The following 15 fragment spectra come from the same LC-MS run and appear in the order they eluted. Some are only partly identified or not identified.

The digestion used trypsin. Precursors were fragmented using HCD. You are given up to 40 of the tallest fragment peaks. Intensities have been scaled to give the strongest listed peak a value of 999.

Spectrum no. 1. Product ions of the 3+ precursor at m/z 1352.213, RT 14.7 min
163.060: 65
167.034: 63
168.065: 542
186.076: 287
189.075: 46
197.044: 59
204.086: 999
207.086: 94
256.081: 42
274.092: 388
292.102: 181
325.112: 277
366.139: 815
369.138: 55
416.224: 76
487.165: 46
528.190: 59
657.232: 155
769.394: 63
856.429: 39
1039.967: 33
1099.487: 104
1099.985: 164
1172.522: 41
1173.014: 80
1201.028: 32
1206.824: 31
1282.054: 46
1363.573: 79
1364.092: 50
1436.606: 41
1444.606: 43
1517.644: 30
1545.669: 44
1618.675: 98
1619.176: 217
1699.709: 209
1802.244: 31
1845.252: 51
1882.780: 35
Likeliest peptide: no peptide assigned

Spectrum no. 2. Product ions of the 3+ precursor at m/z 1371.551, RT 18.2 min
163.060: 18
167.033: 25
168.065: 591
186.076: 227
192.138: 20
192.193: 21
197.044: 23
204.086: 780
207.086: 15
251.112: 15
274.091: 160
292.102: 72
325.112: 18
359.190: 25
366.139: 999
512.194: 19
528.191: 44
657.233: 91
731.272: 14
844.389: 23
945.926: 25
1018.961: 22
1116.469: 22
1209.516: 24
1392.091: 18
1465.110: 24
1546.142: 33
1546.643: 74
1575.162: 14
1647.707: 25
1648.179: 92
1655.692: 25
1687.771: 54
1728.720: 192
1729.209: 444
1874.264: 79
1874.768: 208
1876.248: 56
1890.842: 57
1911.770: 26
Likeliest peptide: unidentified

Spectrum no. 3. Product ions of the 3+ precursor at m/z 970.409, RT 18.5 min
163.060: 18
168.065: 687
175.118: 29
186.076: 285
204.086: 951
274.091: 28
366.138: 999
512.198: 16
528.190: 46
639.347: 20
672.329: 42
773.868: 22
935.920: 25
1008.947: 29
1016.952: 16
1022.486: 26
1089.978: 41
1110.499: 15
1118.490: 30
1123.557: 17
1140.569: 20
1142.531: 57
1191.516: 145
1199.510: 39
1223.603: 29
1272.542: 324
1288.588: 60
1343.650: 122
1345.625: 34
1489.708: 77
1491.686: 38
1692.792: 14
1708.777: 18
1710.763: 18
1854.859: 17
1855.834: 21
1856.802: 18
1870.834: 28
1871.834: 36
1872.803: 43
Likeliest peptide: unknown

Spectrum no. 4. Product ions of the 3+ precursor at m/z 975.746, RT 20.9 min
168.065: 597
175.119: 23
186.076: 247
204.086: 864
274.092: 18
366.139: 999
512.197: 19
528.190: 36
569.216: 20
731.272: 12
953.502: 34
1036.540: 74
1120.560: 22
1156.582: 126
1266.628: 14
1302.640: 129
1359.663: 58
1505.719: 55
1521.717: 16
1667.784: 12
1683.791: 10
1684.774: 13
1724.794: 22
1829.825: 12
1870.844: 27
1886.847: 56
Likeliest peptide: none found

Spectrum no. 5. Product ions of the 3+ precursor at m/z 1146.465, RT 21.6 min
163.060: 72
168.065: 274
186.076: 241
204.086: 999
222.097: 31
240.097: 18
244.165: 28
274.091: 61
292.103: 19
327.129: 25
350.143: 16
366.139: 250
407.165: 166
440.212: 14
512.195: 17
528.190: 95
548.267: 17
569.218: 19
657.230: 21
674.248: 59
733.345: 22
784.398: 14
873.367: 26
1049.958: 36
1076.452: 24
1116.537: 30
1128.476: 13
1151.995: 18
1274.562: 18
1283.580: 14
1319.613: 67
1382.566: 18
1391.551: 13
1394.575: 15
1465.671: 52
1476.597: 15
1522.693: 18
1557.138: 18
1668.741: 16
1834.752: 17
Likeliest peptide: unassigned

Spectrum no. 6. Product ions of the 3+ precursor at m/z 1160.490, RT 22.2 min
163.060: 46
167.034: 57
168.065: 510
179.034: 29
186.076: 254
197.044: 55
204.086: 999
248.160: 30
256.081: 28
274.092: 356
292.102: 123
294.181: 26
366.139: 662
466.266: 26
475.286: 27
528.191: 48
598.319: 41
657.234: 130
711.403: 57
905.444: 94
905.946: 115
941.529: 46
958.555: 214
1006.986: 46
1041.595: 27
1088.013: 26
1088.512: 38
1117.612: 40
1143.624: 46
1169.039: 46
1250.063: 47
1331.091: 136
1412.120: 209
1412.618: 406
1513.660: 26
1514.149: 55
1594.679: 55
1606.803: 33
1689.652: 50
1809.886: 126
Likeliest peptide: unassigned

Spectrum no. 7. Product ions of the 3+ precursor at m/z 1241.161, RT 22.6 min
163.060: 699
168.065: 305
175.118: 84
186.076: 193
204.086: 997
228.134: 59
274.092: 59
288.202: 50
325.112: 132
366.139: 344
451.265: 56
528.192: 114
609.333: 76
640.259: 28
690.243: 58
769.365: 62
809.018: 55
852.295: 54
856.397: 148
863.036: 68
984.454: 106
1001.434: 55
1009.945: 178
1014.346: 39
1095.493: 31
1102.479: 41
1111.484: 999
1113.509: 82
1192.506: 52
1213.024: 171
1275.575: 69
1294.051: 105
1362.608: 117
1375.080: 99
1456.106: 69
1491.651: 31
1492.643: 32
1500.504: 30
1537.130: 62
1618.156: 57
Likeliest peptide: VQEGNESYQQSC(cam)GTYLR with an N-glycan of about 1703 Da, composition not settled
Certainty: fairly confident, 90%
Fragment annotation:
175.118,y1
288.202,y2
451.265,y3
609.333,y5
769.365,y6
856.397,y7
984.454,y8
1275.575,y10
1362.608,y11
1491.651,y12
228.134,b2
1095.493,y9-NH3
640.259,b6-NH3
168.065,HexNAc-2H2O
186.076,HexNAc-H2O
204.086,HexNAc
366.139,HexHexNAc
528.192,Hex2HexNAc
809.018,Y2+++
863.036,Y3+++
1009.945,Y0++
1111.484,Y1++
1213.024,Y2++
1294.051,Y3++
1375.080,Y4++
1456.106,Y5++
1492.643,y12 isotope

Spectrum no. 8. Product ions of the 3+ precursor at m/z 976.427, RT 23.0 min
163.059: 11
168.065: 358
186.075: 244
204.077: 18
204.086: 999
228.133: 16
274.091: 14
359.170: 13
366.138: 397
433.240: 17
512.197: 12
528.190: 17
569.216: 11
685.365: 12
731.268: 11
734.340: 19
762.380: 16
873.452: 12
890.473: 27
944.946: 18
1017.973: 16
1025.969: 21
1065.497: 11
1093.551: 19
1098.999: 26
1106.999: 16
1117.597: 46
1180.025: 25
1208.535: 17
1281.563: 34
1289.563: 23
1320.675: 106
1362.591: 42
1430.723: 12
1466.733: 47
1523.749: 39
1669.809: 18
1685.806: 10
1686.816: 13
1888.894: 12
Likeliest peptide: VQPFN(HexNAc5Hex4Fuc1)VTQGK
Certainty: fairly confident, 90%
Theoretical neutral mass: 2926.2588 Da
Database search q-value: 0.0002
Fragment annotation:
433.240,y4
890.473,y8
228.133,b2
685.365,b6
873.452,y8-NH3
168.065,HexNAc-2H2O
186.075,HexNAc-H2O
204.086,HexNAc
366.138,HexHexNAc
512.197,HexHexNAcFuc
528.190,Hex2HexNAc
762.380,Y2++
1117.597,Y0
1320.675,Y1
1466.733,Y1+Fuc
1523.749,Y2
1669.809,Y2+Fuc
1685.806,Y3
359.170,PFN internal
1686.816,Y3 isotope

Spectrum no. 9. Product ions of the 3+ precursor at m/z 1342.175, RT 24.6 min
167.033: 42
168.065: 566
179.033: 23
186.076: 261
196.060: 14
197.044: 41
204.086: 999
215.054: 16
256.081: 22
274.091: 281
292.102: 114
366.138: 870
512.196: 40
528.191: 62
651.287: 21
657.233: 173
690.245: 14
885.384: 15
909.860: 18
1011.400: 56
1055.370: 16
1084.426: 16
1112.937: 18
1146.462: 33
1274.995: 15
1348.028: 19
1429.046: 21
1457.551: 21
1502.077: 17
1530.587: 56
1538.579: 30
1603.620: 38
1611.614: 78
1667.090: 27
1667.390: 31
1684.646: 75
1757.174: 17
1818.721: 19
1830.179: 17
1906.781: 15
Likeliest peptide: DPC(cam)SNVTC(cam)SFGSTC(cam)AR carrying about 2206 Da of N-glycan of unsettled composition
Certainty: fairly confident, 90%
Fragment annotation:
651.287,y6
885.384,y8
1146.462,y10
168.065,HexNAc-2H2O
186.076,HexNAc-H2O
204.086,HexNAc
274.091,NeuAc-H2O
292.102,NeuAc
366.138,HexHexNAc
512.196,HexHexNAcFuc
528.191,Hex2HexNAc
657.233,HexHexNAcNeuAc
909.860,Y0++
1011.400,Y1++
1084.426,Y1+Fuc++
1112.937,Y2++
1274.995,Y4++
1818.721,Y0

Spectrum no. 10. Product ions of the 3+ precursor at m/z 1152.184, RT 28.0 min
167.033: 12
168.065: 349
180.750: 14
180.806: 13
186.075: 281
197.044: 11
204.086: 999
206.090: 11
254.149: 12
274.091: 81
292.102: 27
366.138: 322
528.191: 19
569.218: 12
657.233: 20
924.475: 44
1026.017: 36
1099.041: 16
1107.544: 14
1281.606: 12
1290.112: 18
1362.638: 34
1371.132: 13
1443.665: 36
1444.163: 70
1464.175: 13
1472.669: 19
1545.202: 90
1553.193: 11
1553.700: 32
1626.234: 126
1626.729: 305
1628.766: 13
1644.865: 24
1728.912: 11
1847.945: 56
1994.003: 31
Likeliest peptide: no peptide assigned

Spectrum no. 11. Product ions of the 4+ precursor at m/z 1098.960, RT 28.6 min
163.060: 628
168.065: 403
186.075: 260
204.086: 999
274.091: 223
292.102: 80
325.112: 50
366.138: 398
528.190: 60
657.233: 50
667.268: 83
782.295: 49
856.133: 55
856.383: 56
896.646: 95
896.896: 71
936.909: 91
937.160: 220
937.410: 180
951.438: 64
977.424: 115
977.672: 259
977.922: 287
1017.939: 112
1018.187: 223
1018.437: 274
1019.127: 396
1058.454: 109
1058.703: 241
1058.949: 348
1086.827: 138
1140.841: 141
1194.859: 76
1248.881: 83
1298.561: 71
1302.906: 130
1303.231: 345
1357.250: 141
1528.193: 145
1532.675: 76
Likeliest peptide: unknown

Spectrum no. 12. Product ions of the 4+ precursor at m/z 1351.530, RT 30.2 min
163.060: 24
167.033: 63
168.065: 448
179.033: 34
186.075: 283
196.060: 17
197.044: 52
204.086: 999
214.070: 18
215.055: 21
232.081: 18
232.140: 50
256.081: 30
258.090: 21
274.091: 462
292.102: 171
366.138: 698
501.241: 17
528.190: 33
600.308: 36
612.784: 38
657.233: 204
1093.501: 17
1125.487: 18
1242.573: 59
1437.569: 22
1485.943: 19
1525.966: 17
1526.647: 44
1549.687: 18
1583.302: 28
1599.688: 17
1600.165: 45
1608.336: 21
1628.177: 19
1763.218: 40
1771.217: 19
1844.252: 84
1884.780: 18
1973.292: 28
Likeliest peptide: no confident match

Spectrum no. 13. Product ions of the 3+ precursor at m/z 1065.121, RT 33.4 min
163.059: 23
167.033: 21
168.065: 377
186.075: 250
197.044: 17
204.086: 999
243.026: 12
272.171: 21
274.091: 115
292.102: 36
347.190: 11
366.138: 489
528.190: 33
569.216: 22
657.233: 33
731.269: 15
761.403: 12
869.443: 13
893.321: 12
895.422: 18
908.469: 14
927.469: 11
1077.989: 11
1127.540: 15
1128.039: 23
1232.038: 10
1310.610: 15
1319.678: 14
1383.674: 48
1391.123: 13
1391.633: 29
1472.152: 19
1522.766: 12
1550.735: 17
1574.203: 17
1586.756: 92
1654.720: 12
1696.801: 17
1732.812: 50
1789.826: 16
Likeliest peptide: NM(ox)TLFSDLVAEK with an N-glycan of about 1810 Da, composition not settled
Certainty: fairly confident, 90%
Fragment annotation:
347.190,y3
761.403,y7
908.469,y8
168.065,HexNAc-2H2O
186.075,HexNAc-H2O
204.086,HexNAc
366.138,HexHexNAc
528.190,Hex2HexNAc
895.422,Y2++
1383.674,Y0
1586.756,Y1
1732.812,Y1+Fuc
1789.826,Y2

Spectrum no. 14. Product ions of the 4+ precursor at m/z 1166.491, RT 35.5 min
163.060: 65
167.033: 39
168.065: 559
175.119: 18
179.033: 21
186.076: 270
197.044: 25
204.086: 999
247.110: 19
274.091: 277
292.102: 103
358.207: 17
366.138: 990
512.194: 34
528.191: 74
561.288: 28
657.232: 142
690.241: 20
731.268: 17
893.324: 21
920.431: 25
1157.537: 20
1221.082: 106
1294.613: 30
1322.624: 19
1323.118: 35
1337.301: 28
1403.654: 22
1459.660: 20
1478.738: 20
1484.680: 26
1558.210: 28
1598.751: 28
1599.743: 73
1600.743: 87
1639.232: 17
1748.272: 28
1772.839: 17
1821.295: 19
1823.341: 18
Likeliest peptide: unidentified

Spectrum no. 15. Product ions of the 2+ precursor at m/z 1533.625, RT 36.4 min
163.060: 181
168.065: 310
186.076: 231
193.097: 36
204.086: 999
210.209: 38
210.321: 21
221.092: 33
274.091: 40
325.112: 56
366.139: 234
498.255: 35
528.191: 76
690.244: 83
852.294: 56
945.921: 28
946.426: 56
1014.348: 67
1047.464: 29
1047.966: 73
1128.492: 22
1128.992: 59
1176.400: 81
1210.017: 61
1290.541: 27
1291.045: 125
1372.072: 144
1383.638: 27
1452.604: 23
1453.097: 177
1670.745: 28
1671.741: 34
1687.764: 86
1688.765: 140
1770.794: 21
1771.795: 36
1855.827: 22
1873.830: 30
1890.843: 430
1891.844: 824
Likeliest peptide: unknown